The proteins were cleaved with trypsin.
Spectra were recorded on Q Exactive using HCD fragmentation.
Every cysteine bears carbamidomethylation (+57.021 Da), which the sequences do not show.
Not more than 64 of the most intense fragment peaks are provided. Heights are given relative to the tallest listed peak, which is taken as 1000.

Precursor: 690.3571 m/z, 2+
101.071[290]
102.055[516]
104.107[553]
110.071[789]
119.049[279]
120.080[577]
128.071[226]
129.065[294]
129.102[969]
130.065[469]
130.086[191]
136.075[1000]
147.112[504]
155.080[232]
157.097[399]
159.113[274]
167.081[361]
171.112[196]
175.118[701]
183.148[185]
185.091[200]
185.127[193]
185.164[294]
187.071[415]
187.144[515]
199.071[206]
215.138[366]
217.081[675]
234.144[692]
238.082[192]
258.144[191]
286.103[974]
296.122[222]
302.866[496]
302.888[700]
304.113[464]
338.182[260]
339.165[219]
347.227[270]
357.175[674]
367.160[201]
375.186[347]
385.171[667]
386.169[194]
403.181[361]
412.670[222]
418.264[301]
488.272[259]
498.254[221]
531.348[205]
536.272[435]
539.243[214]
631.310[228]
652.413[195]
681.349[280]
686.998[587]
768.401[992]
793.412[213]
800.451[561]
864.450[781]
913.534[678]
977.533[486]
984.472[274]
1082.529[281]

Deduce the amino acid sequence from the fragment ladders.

At charge 2+, a precursor m/z of 690.3571 gives a neutral mass of 1378.700 Da.

y series from the C-terminal end, starting value H2O + H+ (19.018):
y1 147.112: +128.094 = K
y2 234.144: +87.032 = S
y3 347.227: +113.083 = L/I
y4 418.264: +71.037 = A
y5 531.348: +113.084 = L/I
y7 793.412: +262.064 = a gap, perhaps D + M(+15.99), or M + M
y8 864.450: +71.038 = A
y9 977.533: +113.083 = L/I
Final y -> MH+: 402.17 = a gap that this step does not resolve

Start at 1.007 (a proton) and follow the b series from the N-terminus:
b2 217.081: +216.074 = a gap, perhaps D + T, or E + S
b3 304.113: +87.032 = S
b4 403.181: +99.068 = V

Partial sequence: [gap 216.074]SVLA[gap 262.064]LALSK. L = Leu or Ile.

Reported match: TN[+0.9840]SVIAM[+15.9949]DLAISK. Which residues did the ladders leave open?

- TN[+0.9840]: calculated 216.075, observed 216.074
- M[+15.9949]D: calculated 262.062, observed 262.064
The peptide's calculated mass is 1378.701 Da.

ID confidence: 99%
Peak annotations: 286.103 b3-H2O | 129.102 y1-H2O | 864.450 y8 | 234.144 y2 | 913.534 y9-CH4SO | 217.081 b2 | 385.171 b4-H2O | 800.451 y8-CH4SO | 147.112 y1 | 977.533 y9 | 304.113 b3 | 403.181 b4 | 375.186 a4 | 418.264 y4 | 681.349 precursor-H2O++ | 347.227 y3 | 498.254 b5-H2O | 793.412 y7 | 199.071 b2-H2O | 531.348 y5 | 130.086 y1-NH3